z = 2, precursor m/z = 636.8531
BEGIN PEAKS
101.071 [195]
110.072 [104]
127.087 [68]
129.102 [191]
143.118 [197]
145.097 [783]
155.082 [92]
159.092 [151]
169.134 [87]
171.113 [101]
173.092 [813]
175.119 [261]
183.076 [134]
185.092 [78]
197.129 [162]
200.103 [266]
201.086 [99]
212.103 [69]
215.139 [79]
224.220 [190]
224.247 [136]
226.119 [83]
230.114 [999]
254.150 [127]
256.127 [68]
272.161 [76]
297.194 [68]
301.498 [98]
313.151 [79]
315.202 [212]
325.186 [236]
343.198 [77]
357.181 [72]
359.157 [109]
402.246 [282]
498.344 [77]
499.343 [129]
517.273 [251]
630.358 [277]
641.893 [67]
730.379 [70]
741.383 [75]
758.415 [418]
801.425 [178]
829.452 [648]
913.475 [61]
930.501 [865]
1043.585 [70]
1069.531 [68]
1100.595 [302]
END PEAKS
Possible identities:
- TAGLTAQLDQVR (high, 99%)
PTMs: none
Calculated mass: 1271.6834 Da
Mass error: +6.5 ppm
Bonds covered: 9 of 11
Precursor neutral mass: 1271.692 Da
Residues whose order the peaks leave open: T1-A2, Q10-V11
Peak identities: 101.071 -> Q immonium, 143.118 -> internal GL-CO, 145.097 -> a2, 155.082 -> b2-H2O, 171.113 -> internal GL, 173.092 -> b2, 175.119 -> y1, 197.129 -> internal LT-H2O, 200.103 -> internal AQ, 212.103 -> b3-H2O, 215.139 -> internal LT, 230.114 -> b3, 254.150 -> internal GLT-H2O, 272.161 -> internal GLT, 315.202 -> a4, 325.186 -> b4-H2O, 343.198 -> b4, 402.246 -> y3, 517.273 -> y4, 630.358 -> y5, 741.383 -> y6-NH3, 758.415 -> y6, 829.452 -> y7, 913.475 -> y8-NH3, 930.501 -> y8, 1043.585 -> y9

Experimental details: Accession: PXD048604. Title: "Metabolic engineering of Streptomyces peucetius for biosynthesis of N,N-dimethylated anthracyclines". The sample under study is from Streptomyces peucetius subsp. caesius. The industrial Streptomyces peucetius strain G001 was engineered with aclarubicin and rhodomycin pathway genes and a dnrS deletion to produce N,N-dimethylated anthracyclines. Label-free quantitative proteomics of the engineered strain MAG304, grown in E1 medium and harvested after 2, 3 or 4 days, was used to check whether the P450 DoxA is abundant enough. Proteolysis was carried out with trypsin. Data were collected with HCD fragmentation on Q Exactive HF.